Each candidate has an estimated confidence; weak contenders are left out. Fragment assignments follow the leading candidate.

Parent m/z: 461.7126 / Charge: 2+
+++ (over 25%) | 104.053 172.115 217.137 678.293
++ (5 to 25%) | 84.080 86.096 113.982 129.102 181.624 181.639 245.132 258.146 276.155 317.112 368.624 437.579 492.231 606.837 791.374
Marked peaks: y2 (276.155), y4 (492.231), y6 (678.293), y7 (791.374), b2 (245.132), y1-H2O (129.102), y2-H2O (258.146), a2 (217.137), immonium K-NH3 (84.080), immonium L/I (86.096), immonium M (104.053)
Best hit: MIGESEEK (almost certain)
Molecular formula: C37H63N9O16S; Calculated monoisotopic mass: 921.4113 Da; Mass error: -0.8 ppm; Bond coverage: 4 of 7; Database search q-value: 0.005; Precursor neutral mass: 921.411 Da; Peptide ends: one end was not made by the enzyme

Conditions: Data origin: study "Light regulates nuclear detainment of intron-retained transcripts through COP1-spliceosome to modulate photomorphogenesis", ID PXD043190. Sampled organism(s): Arabidopsis thaliana. Sample conditions: genotype: DCS2 overexpression (YFP tag); treatment: immunoprecipitation bait DCS2 (YFP tag). Protein cleavage by trypsin. Instrument: Orbitrap Fusion, HCD.